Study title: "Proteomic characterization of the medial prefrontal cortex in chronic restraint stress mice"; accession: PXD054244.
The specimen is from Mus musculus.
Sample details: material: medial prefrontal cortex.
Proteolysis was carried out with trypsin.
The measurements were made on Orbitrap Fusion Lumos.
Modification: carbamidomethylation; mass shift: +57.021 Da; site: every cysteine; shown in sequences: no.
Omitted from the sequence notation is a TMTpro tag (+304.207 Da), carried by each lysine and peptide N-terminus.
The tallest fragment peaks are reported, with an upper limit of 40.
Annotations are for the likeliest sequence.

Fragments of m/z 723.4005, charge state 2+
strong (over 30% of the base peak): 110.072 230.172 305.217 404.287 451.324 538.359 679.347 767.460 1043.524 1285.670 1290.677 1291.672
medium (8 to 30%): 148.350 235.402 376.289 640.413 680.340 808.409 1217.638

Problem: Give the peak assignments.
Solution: 451.32 y1 +K, 538.36 y2 +S, 767.46 y4 +QT, 404.29 b1 +V, 679.35 b3 +CD, 376.29 a1, 305.22 whole tag

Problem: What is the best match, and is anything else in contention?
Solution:
  VCDQTSK - 98%

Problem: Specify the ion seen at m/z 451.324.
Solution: Peak at m/z 451.324, assigned y1: the last residue (K), charge 1+.

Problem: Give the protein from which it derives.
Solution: Transcriptional regulator ATRX (Atrx, Q61687), residues 307 to 313.

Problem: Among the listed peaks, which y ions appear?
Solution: y1, y2 and y4.